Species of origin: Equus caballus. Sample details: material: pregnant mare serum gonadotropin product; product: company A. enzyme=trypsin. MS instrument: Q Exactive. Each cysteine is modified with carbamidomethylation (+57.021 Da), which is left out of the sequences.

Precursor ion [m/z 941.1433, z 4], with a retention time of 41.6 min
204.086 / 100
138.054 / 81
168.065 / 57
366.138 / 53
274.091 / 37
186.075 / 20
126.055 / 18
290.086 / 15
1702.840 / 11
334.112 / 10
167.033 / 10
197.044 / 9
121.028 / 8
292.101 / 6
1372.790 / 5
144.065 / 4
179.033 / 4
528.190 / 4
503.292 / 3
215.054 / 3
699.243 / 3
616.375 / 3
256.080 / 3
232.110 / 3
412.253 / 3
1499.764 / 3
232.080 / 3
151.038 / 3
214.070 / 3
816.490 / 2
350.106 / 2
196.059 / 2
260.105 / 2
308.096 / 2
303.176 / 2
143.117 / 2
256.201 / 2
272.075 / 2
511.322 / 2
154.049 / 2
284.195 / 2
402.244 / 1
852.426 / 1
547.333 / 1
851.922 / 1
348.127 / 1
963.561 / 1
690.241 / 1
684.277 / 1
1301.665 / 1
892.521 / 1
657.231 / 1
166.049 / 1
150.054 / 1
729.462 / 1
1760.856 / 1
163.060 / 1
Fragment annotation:
303.176 → y2 +QR
402.244 → y3 +V
503.292 → y4 +T
616.375 → y5 +L
729.462 → y6 +I
816.490 → y7 +S
963.561 → y8 +F
260.105 → b2 +CV
684.277 → b5 +YNF
232.110 → a2
138.054 → HexNAc fragment oxonium
144.065 → HexNAc fragment oxonium
168.065 → HexNAc-2H2O oxonium
186.075 → HexNAc-H2O oxonium
204.086 → HexNAc oxonium
274.091 → NeuAc-H2O oxonium
290.086 → NeuGc-H2O oxonium
292.101 → NeuAc oxonium
308.096 → NeuGc oxonium
366.138 → HexHexNAc oxonium
528.190 → Hex2HexNAc oxonium
657.231 → HexHexNAcNeuAc oxonium
851.922 → Y1 2+
1499.764 → Y0
1702.840 → Y1
852.426 → Y1 2+ M+1
Interpretation: CVYN[+2261.7939]FSILTVQR
Certainty: 90%
Elemental formula: C153H245N25O81S; Calculated mass: 3760.5541 Da; Mass error: -2.7 ppm; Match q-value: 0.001; From protein: Lipocalin/cytosolic fatty-acid binding domain-containing protein (LOC100050100, A0A9L0RPN5); Protein positions: 90-101; Observed mass: 3760.544 Da; Residues whose order the peaks leave open: C1-V2, Y3-N4, Q11-R12